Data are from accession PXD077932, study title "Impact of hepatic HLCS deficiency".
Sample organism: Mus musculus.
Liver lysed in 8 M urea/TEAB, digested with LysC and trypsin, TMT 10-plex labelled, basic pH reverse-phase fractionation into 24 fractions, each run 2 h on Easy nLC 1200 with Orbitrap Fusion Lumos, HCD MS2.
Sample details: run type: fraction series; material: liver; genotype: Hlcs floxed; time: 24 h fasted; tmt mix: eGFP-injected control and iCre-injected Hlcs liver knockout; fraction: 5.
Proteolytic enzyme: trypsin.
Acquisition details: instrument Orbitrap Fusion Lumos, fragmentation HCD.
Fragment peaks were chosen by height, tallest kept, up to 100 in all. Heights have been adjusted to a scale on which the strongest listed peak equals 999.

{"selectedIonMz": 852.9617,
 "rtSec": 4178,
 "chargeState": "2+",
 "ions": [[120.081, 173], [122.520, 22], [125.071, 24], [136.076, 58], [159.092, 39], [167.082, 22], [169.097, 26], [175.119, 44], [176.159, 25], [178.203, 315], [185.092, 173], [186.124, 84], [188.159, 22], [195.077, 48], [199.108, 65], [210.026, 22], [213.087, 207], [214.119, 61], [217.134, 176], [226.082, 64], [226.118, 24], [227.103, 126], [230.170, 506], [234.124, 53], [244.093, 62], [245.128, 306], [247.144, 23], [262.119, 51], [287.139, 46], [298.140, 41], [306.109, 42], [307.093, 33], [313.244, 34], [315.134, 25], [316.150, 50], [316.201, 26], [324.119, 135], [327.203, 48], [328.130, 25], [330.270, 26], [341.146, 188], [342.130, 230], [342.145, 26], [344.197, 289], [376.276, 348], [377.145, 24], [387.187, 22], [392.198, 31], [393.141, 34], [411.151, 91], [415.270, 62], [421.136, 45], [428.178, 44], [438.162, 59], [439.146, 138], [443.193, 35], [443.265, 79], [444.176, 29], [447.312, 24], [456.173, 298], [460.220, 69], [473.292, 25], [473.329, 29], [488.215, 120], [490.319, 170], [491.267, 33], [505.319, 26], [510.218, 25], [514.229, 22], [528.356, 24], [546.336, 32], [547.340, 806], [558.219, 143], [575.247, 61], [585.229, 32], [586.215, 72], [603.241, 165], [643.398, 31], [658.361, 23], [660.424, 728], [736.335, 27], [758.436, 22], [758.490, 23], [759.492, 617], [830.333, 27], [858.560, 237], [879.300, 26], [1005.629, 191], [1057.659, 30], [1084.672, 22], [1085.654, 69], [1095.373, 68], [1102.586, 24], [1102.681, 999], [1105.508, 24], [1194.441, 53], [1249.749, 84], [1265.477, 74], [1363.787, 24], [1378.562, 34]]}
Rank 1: DPENFPFVVLGNK[TMT6plex] (confidence 0.99)
Modified residues: a TMT 6/10/11-plex tag on K13
Formula: C77[13C]4H122N17[15N]O22
Cleavages seen: 11 of 12
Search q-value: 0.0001
Protein: Ras-related protein Rab-7a (Rab7a, P51150)
Taxon: Mus musculus
Marked peaks: 120.08 immonium F; 185.09 a2; 195.08 b2-H2O; 199.11 internal PE-CO; 213.09 b2; 217.13 internal FP-CO; 226.08 internal EN-H2O; 227.10 internal PE; 230.17 intact tag; 234.12 internal NF-CO; 244.09 internal EN; 245.13 internal FP; 247.14 internal FV; 262.12 internal NF; 324.12 b3-H2O; 341.15 internal PEN; 342.13 b3; 344.20 internal PFV; 376.28 y1; 392.20 internal FPF; 428.18 a4; 438.16 b4-H2O; 439.15 b4-NH3; 443.27 internal PFVV; 456.17 b4; 473.29 y2-NH3; 488.22 internal PENF; 490.32 y2; 491.27 internal FPFV; 547.34 y3; 575.25 a5; 585.23 b5-H2O; 586.22 b5-NH3; 603.24 b5; 643.40 y4-NH3; 660.42 y4; 759.49 y5; 830.33 b7-NH3; 858.56 y6; 1005.63 y7; 1085.65 y8-NH3; 1102.68 y8; 1249.75 y9; 1363.79 y10